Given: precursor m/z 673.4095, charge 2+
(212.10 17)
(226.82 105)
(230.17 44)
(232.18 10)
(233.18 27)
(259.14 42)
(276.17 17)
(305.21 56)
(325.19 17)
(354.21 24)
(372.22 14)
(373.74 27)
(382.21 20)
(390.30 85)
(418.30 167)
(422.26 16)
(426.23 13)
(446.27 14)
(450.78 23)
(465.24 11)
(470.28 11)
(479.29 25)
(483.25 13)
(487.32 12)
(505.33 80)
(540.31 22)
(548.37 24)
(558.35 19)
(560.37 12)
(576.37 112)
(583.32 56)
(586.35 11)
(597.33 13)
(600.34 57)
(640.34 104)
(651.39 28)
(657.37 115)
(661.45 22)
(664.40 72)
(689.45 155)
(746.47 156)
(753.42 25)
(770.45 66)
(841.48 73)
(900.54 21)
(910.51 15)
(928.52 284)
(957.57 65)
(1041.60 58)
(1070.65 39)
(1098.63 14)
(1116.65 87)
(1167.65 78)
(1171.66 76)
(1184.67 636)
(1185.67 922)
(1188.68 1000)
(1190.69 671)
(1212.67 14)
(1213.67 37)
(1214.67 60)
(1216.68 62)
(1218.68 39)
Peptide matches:
- [TMTpro]-LSALGPGGLTR [tentative]
- [TMTpro]-ISALGPGGLTR [tentative]
Observed mass: 1344.804 Da
Peak assignments (first sequence):
212.10	internal-GPG
259.14	y_2-17
276.17	y_2
305.21	whole tag
325.19	internal-LGPG
372.22	y_3-17
390.30	a_1
418.30	b_1
426.23	internal-PGGLT
446.27	y_4
487.32	b_2-18
505.33	b_2
548.37	a_3
558.35	b_3-18
576.37	b_3
583.32	y_6-17
600.34	y_6
640.34	y_7-17
657.37	y_7
661.45	a_4
664.40	prec-18^2+
689.45	b_4
746.47	b_5
753.42	y_8-17
770.45	y_8
841.48	y_9
900.54	b_7
910.51	y_10-18
928.52	y_10
957.57	b_8
1070.65	b_9

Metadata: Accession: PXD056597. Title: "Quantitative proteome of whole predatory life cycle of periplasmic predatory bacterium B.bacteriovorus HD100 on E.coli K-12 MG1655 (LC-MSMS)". This sample is of Bdellovibrio bacteriovorus HD100 origin. Conditions of this sample: strain: HD100 and K-12 MG1655; material: cell pellet; genotype: wild type; medium: Ca/HEPES buffer. Proteolytic enzyme: trypsin. Spectrometer: Orbitrap Fusion Lumos.